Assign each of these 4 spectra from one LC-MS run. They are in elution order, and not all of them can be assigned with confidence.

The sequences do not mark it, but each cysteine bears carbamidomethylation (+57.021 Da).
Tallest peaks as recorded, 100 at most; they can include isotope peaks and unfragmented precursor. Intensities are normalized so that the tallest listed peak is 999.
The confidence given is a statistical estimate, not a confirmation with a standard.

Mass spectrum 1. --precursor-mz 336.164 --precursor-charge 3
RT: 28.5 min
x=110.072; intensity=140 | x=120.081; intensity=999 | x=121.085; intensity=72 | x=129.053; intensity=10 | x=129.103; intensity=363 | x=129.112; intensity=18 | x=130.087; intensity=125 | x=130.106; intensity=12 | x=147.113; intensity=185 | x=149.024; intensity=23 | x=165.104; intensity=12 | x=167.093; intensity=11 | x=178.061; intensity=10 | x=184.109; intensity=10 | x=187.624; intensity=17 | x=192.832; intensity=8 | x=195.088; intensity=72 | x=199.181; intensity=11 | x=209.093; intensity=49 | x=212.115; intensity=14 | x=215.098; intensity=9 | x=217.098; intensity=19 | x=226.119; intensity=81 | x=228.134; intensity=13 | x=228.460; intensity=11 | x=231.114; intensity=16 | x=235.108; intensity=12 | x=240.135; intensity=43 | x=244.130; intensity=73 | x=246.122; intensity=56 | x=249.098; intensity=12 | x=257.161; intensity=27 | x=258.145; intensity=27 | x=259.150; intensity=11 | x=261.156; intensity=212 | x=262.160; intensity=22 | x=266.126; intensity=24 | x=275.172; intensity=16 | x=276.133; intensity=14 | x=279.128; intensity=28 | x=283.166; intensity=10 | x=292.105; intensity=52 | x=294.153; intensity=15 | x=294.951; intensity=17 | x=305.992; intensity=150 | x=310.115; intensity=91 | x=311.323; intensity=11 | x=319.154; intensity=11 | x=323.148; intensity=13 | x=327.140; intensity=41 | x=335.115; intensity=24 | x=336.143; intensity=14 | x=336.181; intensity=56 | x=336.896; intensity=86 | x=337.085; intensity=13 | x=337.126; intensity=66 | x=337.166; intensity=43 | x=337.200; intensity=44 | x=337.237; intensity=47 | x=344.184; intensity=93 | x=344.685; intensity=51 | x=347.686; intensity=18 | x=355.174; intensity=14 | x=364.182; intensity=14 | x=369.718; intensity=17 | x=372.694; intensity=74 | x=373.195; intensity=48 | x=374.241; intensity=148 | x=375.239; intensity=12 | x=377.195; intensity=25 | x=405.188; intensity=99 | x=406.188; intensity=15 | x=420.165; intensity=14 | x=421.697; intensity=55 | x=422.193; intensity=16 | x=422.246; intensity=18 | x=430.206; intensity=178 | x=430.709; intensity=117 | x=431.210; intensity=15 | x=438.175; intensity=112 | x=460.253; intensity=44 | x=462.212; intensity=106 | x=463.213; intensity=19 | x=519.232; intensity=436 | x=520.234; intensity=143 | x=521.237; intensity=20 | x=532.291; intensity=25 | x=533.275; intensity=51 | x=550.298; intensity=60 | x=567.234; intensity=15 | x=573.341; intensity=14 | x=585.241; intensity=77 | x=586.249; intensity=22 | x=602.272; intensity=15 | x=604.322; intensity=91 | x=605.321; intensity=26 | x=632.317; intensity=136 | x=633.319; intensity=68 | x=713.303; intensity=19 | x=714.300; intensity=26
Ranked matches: {"FDGHQFQK": "99%"}
PTMs: none | Formula: C46H63N13O13 | Monoisotopic mass: 1005.4668 Da | Share of listed intensity explained: 52% | Order not fixed by the main ion series: none
Peaks accounted for: y1 = 147.113, y2 = 275.172, y3 = 422.246, y4 = 550.298, y5^2+ = 344.184, y6^2+ = 372.694, y7^2+ = 430.206, b5 = 585.241, y1-H2O = 129.103, y1-NH3 = 130.087, y2-H2O = 257.161, y2-NH3 = 258.145, y4-H2O = 532.291, y4-NH3 = 533.275, y6-NH3^2+ = 364.182, y7-NH3^2+ = 421.697, b5-H2O = 567.234, b6-H2O = 714.300, a2 = 235.108, internal GH-CO = 167.093, internal GH = 195.088, internal HQ = 266.126, internal QF = 276.133, internal DGH = 310.115, internal GHQ = 323.148, internal DGHQ = 438.175, imm H = 110.072, imm F = 120.081, imm F iso1 = 121.085, y1-H2O iso1 = 130.106, y2-NH3 iso1 = 259.150, y5^2+ iso1 = 344.685, y6^2+ iso1 = 373.195, y7^2+ iso1 = 430.709, y7^2+ iso2 = 431.210, b5 iso1 = 586.249

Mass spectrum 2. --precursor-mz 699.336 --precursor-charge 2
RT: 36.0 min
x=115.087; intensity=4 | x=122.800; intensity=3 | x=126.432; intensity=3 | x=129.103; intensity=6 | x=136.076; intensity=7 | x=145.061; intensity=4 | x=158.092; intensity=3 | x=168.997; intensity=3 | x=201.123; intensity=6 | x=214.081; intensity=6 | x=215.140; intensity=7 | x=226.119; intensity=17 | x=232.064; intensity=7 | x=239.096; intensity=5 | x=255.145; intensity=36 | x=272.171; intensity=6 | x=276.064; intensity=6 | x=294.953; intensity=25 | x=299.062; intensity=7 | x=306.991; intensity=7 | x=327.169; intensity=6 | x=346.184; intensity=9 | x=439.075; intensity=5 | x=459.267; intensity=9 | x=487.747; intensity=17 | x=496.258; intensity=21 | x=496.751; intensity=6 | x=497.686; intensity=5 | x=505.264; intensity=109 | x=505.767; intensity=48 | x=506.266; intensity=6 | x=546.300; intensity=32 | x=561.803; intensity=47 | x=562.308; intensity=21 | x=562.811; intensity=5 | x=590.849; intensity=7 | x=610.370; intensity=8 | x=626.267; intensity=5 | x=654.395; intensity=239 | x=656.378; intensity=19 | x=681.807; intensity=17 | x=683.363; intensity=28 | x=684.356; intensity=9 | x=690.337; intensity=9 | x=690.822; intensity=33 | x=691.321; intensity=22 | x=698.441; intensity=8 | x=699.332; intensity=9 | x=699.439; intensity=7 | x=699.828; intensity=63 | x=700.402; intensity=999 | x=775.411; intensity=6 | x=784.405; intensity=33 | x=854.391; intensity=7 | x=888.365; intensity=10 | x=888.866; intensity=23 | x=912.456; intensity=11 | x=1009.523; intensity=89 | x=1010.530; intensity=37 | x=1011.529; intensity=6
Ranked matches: {"CDLPQTHSLGNR": "99%"}
PTMs: only the fixed ones | Formula: C56H92N20O20S | Monoisotopic mass: 1396.6517 Da | Share of listed intensity explained: 28% | Order not fixed by the main ion series: C1-D2, G10-R12
Peaks accounted for: y3 = 346.184, y4 = 459.267, y5 = 546.300, y6 = 683.363, y7 = 784.405, y8 = 912.456, y9 = 1009.523, y9^2+ = 505.264, y10^2+ = 561.803, b2 = 276.064, y1-NH3 = 158.092, y9-H2O^2+ = 496.258, y9-NH3^2+ = 496.751, precursor-H2O^2+ = 690.337, precursor-NH3^2+ = 690.822, precursor^2+ = 699.332, internal SL = 201.123, internal PQ = 226.119, internal PQT = 327.169, y9^2+ iso1 = 505.767, y9^2+ iso2 = 506.266, y10^2+ iso1 = 562.308, y10^2+ iso2 = 562.811, precursor-NH3^2+ iso1 = 691.321, y9 iso1 = 1010.530, y9 iso2 = 1011.529

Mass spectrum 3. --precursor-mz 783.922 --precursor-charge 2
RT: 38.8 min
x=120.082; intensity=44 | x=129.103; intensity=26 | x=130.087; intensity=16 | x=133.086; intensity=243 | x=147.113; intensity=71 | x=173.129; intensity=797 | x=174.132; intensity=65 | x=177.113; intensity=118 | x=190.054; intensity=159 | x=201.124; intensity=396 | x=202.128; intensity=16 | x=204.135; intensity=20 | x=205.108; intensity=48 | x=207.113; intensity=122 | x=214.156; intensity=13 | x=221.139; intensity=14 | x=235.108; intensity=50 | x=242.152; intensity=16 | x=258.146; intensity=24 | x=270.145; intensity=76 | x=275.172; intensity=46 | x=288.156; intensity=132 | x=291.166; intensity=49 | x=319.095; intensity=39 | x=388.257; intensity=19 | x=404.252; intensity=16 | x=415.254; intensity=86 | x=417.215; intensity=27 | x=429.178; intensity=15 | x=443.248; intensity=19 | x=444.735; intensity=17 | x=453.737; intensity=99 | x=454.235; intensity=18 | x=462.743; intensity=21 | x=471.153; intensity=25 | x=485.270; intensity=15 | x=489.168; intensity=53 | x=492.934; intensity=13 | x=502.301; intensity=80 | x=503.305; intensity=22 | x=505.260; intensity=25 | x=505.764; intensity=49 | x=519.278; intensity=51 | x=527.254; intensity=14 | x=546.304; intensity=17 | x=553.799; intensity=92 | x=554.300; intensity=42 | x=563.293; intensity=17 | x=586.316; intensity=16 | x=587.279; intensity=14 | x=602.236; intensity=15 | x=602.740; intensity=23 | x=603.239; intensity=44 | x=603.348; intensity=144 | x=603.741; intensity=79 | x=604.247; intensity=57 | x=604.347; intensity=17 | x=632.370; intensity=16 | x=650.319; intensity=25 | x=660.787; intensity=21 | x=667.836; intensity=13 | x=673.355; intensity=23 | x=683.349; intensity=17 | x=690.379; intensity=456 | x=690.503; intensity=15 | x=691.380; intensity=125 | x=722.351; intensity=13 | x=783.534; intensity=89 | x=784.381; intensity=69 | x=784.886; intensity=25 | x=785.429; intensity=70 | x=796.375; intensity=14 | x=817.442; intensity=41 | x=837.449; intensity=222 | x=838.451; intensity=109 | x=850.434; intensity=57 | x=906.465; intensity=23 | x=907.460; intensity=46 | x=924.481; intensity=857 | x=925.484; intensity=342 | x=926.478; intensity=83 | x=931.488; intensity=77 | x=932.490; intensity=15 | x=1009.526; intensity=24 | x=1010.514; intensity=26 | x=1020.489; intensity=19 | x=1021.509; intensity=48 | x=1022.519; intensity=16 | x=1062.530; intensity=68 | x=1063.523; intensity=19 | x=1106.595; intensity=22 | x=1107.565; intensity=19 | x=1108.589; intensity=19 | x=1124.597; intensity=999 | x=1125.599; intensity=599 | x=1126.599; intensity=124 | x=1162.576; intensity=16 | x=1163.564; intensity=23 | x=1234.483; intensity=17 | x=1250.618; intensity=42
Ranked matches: {"(ac)-IMRSLSFSTNLQK": "99%"}
PTMs: acetylation on the N-terminus | Formula: C68H115N19O21S | Monoisotopic mass: 1565.8236 Da | Share of listed intensity explained: 74% | Order not fixed by the main ion series: I1-R3, S4-L5
Peaks accounted for: y1 = 147.113, y2 = 275.172, y3 = 388.257, y4 = 502.301, y5 = 603.348, y6 = 690.379, y7 = 837.449, y8 = 924.481, y8^2+ = 462.743, y10 = 1124.597, b3 = 443.248, y1-H2O = 129.103, y1-NH3 = 130.087, y2-NH3 = 258.146, y4-NH3 = 485.270, y5-NH3 = 586.316, y6-NH3 = 673.355, y8-H2O = 906.465, y8-NH3 = 907.460, y8-H2O^2+ = 453.737, y10-H2O = 1106.595, y10-NH3 = 1107.565, y10-H2O^2+ = 553.799, a3 = 415.254, internal SL-CO = 173.129, internal SL = 201.124, internal SF-CO = 207.113, internal LQ-CO = 214.156, internal SF = 235.108, internal LQ = 242.152, internal SLS-H2O = 270.145, internal SLS = 288.156, imm F = 120.082, internal SL-CO iso1 = 174.132, internal SL iso1 = 202.128, y8-H2O^2+ iso1 = 454.235, y4 iso1 = 503.305, y10-H2O^2+ iso1 = 554.300, y5 iso1 = 604.347, y6 iso1 = 691.380, y7 iso1 = 838.451, y8 iso1 = 925.484, y10 iso1 = 1125.599, y10 iso2 = 1126.599

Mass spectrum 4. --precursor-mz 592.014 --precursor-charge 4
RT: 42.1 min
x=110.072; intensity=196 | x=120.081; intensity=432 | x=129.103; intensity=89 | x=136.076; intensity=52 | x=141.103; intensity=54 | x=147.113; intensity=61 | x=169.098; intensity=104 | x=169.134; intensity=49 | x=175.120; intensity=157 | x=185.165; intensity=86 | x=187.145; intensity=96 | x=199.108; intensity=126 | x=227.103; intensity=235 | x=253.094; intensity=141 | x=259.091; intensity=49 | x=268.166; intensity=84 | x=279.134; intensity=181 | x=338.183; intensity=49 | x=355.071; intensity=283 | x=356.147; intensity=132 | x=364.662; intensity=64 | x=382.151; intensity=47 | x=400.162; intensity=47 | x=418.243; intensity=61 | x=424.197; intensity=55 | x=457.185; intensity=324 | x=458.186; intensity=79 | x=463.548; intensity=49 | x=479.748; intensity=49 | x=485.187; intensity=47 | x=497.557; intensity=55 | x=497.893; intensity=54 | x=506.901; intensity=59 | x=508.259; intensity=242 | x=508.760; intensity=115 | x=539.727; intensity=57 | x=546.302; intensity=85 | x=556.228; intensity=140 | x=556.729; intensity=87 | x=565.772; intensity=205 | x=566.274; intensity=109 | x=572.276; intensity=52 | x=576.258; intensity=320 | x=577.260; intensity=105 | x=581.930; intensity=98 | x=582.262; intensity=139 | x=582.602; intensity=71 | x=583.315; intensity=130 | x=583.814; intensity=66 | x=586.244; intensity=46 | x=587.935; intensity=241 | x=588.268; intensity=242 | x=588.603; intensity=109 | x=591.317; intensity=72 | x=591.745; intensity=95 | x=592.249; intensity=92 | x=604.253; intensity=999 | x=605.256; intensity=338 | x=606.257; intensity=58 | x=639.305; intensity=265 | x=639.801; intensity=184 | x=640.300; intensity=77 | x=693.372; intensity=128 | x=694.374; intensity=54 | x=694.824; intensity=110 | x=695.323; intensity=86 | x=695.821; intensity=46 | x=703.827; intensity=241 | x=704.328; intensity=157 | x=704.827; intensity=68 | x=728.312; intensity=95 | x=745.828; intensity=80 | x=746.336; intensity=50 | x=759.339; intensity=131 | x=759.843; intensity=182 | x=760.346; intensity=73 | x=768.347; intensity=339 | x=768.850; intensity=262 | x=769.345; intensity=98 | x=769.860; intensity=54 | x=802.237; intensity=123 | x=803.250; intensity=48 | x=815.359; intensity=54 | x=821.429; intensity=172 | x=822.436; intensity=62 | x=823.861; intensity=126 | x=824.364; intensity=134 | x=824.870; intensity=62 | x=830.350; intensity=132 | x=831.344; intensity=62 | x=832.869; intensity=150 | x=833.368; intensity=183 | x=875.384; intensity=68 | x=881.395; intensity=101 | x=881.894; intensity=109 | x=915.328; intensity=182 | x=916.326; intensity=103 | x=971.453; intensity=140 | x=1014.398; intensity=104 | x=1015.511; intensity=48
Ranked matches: {"HDFGFPEEEFDGHQFQKAQ(deam)A": "55%", "HDFGFPEEEFDGHQFQ(deam)KAQA": "45%"}
The doubt is over which residue is modified.
Peaks accounted for for the first candidate: y5 = 546.302, y6 = 693.372, y7 = 821.429, y8^2+ = 479.748, y9 = 1015.511, y9^2+ = 508.259, y10^2+ = 565.772, y11^2+ = 639.305, y12^2+ = 703.827, y13^2+ = 768.347, y14^2+ = 832.869, y15^2+ = 881.395, y15^3+ = 587.935, b2 = 253.094, b3 = 400.162, b4 = 457.185, b5 = 604.253, b7 = 830.350, b19^3+ = 759.339, y12-H2O^2+ = 694.824, y13-NH3^2+ = 759.843, y14-H2O^2+ = 823.861, b3-H2O = 382.151, b5-H2O = 586.244, a5 = 576.258, internal PE-CO = 199.108, internal PE = 227.103, internal PEE = 356.147, imm H = 110.072, imm F = 120.081, b4 iso1 = 458.186, y9^2+ iso1 = 508.760, y10^2+ iso1 = 566.274, a5 iso1 = 577.260, y15^3+ iso1 = 588.268, y15^3+ iso2 = 588.603, b5 iso1 = 605.256, b5 iso2 = 606.257, y11^2+ iso1 = 639.801, y11^2+ iso2 = 640.300, y6 iso1 = 694.374, y12-H2O^2+ iso1 = 695.323, y12-H2O^2+ iso2 = 695.821, y12^2+ iso1 = 704.328, y12^2+ iso2 = 704.827, y13-NH3^2+ iso1 = 760.346, y13^2+ iso1 = 768.850, y13^2+ iso2 = 769.345, y7 iso1 = 822.436, y14-H2O^2+ iso1 = 824.364, y14-H2O^2+ iso2 = 824.870, y14^2+ iso1 = 833.368, y15^2+ iso1 = 881.894

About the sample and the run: Sample origin: Homo sapiens. Spectra were acquired by HCD fragmentation.